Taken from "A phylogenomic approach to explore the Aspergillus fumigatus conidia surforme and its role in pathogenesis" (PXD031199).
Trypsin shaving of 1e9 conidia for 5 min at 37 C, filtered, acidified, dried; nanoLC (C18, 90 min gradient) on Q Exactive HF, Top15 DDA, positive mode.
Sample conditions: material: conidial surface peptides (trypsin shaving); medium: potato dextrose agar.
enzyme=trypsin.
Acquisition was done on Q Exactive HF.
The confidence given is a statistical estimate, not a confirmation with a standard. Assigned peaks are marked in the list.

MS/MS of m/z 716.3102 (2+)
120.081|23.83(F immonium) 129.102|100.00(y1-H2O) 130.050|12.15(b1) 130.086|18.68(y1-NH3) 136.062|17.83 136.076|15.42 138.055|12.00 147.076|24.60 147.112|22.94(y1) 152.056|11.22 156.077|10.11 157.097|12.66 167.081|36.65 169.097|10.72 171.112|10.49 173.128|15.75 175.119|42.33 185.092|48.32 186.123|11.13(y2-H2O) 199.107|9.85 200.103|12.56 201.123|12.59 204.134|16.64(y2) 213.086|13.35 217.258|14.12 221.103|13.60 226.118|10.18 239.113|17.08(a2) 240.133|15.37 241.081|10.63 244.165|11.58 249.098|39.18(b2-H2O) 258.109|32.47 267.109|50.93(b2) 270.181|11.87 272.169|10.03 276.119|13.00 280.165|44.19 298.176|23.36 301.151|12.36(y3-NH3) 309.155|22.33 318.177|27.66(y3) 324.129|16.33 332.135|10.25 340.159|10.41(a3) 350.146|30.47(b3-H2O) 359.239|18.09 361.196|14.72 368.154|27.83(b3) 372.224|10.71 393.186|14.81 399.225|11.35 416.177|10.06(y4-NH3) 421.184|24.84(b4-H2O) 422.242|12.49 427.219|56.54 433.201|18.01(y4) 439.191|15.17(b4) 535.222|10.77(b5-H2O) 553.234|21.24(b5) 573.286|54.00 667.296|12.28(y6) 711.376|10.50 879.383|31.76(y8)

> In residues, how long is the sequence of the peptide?
13 amino acid residues.

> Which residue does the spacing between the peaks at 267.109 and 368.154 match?
The gap equals 101.045 and corresponds to threonine (T), which has a residue mass of 101.048.

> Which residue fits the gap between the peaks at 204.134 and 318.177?
Difference 114.043, in line with asparagine (N) (residue mass 114.043).

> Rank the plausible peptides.
(ac)-SHTANPDSFDNGK
P(correct): 99%